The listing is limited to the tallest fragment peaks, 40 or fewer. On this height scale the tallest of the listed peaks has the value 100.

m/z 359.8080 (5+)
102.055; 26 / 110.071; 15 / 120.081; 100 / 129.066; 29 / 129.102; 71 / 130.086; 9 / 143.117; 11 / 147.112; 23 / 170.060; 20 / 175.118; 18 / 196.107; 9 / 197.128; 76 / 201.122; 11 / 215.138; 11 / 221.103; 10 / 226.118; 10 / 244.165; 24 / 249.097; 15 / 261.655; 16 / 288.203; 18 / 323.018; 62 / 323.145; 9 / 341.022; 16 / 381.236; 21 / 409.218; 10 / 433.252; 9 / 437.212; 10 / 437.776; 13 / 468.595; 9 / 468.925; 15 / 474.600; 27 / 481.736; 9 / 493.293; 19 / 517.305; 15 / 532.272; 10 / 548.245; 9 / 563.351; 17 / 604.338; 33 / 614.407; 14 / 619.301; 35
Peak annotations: 102.055 (a1); 110.071 (imm H); 120.081 (imm F); 129.102 (y1-H2O); 130.086 (y1-NH3); 147.112 (y1); 215.138 (a2); 244.165 (y2); 381.236 (y6^2); 437.212 (internal-IEHG); 437.776 (y7^2); 493.293 (y8-H2O^2)
Best hit: EIIEHGIELFNKKPK
Certainty: 0.90
Elemental formula: C83H135N21O23
Monoisotopic mass: 1794.0040 Da
Error: -0.2 ppm
Intensity explained: 39%
Backbone bonds with an ion: 4 of 14
Source protein: Brefeldin A-inhibited guanine nucleotide-exchange protein 2 (ARFGEF2, Q9Y6D5)
Neutral mass: 1794.004 Da
Order not shown by the fragments: E1-E8, F10-K13

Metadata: The specimen is from Homo sapiens. Conditions of this sample: material: ejaculated spermatozoa. Protease for the digest: trypsin. Peptides were fragmented with HCD.